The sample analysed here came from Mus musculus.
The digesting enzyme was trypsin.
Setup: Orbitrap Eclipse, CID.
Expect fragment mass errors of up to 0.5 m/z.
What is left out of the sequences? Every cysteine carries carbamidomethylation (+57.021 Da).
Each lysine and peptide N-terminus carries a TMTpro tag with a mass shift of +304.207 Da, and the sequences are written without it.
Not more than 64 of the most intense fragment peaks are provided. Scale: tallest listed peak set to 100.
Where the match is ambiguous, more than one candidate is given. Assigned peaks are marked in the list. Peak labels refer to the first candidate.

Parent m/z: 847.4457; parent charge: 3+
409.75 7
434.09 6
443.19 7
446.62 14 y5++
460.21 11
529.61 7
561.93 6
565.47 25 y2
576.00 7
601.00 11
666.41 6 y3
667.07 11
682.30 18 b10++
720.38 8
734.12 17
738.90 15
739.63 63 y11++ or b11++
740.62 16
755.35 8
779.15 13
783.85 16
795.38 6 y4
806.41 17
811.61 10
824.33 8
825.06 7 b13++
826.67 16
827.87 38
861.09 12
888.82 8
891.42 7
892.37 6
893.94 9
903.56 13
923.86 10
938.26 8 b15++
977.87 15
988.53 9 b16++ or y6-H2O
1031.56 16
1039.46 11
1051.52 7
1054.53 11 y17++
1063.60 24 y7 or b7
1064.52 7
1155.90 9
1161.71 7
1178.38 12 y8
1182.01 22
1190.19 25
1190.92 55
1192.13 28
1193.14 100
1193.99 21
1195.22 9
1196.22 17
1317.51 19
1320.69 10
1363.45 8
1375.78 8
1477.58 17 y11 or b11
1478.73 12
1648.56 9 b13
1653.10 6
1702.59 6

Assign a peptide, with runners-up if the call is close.
ETARPGFEAVDGNPETNK (very strong, 99%)

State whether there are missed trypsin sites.
Missed cleavages: none.

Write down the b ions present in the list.
b10, b13 and b15.